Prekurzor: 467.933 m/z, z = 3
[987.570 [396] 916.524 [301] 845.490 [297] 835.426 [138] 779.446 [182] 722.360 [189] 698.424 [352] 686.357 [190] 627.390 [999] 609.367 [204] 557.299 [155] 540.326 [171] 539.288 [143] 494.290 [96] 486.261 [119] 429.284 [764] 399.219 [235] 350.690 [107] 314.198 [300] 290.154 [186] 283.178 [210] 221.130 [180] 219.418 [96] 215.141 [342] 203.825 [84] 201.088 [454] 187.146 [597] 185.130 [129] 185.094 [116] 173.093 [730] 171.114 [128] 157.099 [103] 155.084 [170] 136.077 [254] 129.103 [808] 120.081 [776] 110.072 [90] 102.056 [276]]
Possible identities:
1. AETLAAFAPTPGKK	99%
Bond coverage: 7 of 13 | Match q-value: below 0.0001 | Source protein: Membrane protein insertase YidC (yidC, A0A4V0YQM7) | Measured neutral mass: 1400.777 Da | Order not fixed by the main ion series: A1-E2, T3-L4, P9-T10, P11-K14
Assignments:
627.390,y6
129.103,y1-H2O
120.081,imm F
429.284,y4
173.093,a2
201.088,b2
987.570,y10
698.424,y7
215.141,y4 2+
916.524,y9
314.198,y6 2+
845.490,y8
102.056,imm E
283.178,int(PGK)
609.367,y6-H2O
686.357,b7-H2O
290.154,int(AAF)
155.084,int(PG)
557.299,b6
539.288,b6-H2O
185.130,int(LA)
486.261,b5
494.290,y10 2+

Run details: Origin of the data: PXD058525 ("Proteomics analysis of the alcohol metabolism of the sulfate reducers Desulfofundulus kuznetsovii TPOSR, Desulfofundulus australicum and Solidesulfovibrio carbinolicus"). The protease here was trypsin. Setup: Orbitrap Exploris 480, HCD.